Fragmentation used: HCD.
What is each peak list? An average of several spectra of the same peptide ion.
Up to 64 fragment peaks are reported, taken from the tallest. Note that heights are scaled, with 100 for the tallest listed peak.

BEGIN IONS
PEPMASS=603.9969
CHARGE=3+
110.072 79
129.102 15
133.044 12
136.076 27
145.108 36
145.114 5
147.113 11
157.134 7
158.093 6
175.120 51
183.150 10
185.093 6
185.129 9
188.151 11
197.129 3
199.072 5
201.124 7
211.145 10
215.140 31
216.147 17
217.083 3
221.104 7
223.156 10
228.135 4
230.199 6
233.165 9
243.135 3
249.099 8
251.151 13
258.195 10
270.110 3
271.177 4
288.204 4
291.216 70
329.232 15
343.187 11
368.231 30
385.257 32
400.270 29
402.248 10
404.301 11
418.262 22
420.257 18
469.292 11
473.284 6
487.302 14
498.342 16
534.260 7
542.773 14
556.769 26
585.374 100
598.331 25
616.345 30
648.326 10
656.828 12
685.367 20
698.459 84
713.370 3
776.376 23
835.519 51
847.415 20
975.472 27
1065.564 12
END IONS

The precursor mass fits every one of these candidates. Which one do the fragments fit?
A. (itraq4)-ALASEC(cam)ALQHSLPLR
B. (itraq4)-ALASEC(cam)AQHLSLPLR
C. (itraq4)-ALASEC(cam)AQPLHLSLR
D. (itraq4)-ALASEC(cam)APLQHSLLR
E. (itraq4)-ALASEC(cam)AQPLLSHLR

B, which is (itraq4)-ALASEC(cam)AQHLSLPLR.

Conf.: 99%
Labelled peaks: imm(H) (110.072); imm(C(cam)) (133.044); whole tag (145.108); int(LA-CO) (157.134); y1-NH3 (158.093); y1 (175.120); int(LP-CO) (183.150); int(LA) (185.129); a1 (188.151); int(SE-H2O) (199.072); int(LS) (201.124); int(LP) (211.145); b1 (216.147); int(SE) (217.083); int(HL-CO) (223.156); int(HL) (251.151); y2-NH3 (271.177); y2 (288.204); b2 (329.232); y3-NH3 (368.231); y3 (385.257); b3 (400.270); y7++ (418.262); b4-H2O (469.292); y8-H2O++ (473.284); b4 (487.302); y4 (498.342); b9++ (556.769); y5 (585.374); b5 (616.345); b11++ (656.828); y6 (698.459); b12++ (713.370); b6 (776.376); y7 (835.519); b7 (847.415); b8 (975.472)